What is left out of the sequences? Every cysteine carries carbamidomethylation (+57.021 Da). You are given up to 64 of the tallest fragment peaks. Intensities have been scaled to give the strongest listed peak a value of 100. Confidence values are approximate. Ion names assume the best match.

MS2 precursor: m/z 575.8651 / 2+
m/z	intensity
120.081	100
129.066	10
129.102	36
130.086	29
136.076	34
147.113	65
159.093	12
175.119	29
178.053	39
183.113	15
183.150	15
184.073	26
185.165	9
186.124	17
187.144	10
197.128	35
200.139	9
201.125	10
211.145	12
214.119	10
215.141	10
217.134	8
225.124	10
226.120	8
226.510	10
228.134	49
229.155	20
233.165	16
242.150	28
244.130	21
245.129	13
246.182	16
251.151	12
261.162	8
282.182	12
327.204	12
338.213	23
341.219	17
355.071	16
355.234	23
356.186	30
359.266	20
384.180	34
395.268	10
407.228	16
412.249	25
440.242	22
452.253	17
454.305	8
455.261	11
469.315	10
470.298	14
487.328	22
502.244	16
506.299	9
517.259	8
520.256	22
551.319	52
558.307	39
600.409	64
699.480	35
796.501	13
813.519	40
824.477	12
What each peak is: 147.11 -> y(1), 246.18 -> y(2), 359.27 -> y(3), 487.33 -> y(4), 600.41 -> y(5), 699.48 -> y(6), 813.52 -> y(7), 225.12 -> b(2), 338.21 -> b(3), 452.25 -> b(4), 551.32 -> b(5), 129.10 -> y(1)-H2O, 130.09 -> y(1)-NH3, 229.16 -> y(2)-NH3, 469.32 -> y(4)-H2O, 470.30 -> y(4)-NH3, 796.50 -> y(7)-NH3, 197.13 -> a(2), 327.20 -> internal-INV, 341.22 -> internal-IIN, 355.23 -> internal-IQL, 454.31 -> internal-VIQL, 455.26 -> internal-NVIQ
Match: [Gln->pyro-Glu]-QIINVIQLVK (99%)
Mods: cyclisation to pyroglutamate on the N-terminus
Elemental formula: C54H95N13O14
Calculated monoisotopic mass: 1149.7121 Da
Intensity explained: 42%
Bond coverage: 8 of 9
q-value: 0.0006
Protein: Phosphatidylinositol synthase 1 (CDP-alcohol phosphatidyltransferase1) (pis1, A0ABP0DCS8)

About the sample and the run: The biological material was derived from Sporothrix sp. EVs lyophilized, bead-lysed in 8 M urea, reduced (DTT), alkylated (iodoacetamide), trypsin-digested, stage-tip desalted; nanoLC C18 90-min gradient on Orbitrap Exploris 480, DDA with HCD. The digestion used trypsin. Instrument: Orbitrap Exploris 480, HCD.